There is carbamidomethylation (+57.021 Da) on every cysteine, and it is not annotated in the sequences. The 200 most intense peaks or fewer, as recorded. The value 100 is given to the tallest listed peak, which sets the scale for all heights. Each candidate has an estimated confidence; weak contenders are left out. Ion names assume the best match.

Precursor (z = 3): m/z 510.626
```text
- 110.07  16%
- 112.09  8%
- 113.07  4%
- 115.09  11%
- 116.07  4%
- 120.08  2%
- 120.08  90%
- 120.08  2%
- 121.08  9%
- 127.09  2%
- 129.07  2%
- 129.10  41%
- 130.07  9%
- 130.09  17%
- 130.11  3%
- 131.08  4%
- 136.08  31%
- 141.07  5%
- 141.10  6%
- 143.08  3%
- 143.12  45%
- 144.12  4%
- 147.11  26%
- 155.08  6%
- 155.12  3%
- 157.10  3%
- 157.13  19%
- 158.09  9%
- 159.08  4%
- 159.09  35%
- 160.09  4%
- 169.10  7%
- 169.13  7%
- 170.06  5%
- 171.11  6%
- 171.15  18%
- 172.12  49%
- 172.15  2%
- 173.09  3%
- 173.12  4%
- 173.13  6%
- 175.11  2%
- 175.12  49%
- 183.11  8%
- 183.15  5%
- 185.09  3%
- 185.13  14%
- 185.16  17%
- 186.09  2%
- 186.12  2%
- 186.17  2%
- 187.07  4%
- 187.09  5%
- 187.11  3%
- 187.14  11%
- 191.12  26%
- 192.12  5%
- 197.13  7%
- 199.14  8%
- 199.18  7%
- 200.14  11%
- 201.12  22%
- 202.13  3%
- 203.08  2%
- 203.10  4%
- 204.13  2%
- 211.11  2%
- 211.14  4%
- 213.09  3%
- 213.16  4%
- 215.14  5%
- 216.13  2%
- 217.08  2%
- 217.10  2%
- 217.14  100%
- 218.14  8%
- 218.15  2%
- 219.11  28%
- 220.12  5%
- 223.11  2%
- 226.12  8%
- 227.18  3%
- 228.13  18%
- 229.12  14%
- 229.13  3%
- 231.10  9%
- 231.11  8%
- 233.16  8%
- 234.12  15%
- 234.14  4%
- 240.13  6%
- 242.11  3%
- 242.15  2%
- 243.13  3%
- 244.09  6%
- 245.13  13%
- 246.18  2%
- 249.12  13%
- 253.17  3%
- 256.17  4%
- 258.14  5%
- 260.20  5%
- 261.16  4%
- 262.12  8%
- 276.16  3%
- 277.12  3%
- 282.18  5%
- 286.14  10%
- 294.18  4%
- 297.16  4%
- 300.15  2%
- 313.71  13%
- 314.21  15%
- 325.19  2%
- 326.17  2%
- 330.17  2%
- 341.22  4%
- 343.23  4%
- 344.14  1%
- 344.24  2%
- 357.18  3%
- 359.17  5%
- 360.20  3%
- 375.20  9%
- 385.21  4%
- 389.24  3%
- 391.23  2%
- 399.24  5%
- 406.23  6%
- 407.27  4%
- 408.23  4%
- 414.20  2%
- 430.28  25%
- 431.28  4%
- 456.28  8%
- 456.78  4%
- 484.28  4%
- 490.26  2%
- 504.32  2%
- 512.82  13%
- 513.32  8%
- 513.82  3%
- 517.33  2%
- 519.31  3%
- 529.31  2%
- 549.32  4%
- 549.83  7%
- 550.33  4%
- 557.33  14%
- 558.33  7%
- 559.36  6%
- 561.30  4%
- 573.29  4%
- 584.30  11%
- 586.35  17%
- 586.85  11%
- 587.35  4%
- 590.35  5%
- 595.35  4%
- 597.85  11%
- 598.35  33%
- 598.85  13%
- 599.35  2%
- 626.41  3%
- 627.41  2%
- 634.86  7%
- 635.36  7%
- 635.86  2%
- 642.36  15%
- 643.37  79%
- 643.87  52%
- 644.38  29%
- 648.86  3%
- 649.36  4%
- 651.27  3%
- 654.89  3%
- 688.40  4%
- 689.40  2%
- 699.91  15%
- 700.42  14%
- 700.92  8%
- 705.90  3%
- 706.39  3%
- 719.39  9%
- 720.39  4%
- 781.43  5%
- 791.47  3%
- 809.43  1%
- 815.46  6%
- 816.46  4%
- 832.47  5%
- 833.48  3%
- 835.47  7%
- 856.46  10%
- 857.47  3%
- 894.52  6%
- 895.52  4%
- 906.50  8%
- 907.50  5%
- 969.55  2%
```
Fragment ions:
175.12 y1
430.28 y4
642.36 y6
456.28 y8^2+
512.82 y9^2+
586.35 y10^2+
391.23 y10^3+
643.37 y11^2+
699.91 y12^2+
245.13 b2
359.17 b3
158.09 y1-NH3
229.13 y2-NH3
781.43 y7-NH3
894.52 y8-NH3
634.86 y11-NH3^2+
484.28 b8-H2O^2+
217.14 a2
256.17 internal-IAA
300.15 internal-DIA
326.17 internal-PDI
375.20 internal-INF
112.09 imm. R-NH3
120.08 imm. F
121.08 imm. F M+1
218.14 a2 M+1
431.28 y4 M+1
456.78 y8^2+ M+1
513.32 y9^2+ M+1
513.82 y9^2+ M+2
586.85 y10^2+ M+1
587.35 y10^2+ M+2
635.36 y11-NH3^2+ M+1
635.86 y11-NH3^2+ M+2
643.87 y11^2+ M+1
644.38 y11^2+ M+2
700.42 y12^2+ M+1
700.92 y12^2+ M+2
895.52 y8-NH3 M+1
Rank 1: MINFLLRPDIAAR, probability 0.99
Mods: none
Monoisotopic mass: 1528.8548 Da
Intensity explained: 36%
Bonds covered: 8 of 12
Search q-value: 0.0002
From protein: Putrescine-binding periplasmic protein (potD, B6ELV0)
Organism: Aliivibrio salmonicida
Neutral mass: 1528.856 Da
Residues the ladder does not order: L6-R7, P8-D9, I10-A12

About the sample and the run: The sample was sourced from Aliivibrio salmonicida LFI1238. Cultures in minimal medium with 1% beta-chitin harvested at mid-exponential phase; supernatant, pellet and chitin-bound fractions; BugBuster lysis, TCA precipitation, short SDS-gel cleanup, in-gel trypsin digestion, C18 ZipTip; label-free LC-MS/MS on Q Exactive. Sample conditions: strain: LFI1238; medium: minimal medium with 1% beta-chitin as sole carbon source; time: mid-exponential phase. Proteolysis was carried out with trypsin. Instrument used: Q Exactive. Fragmentation used: HCD.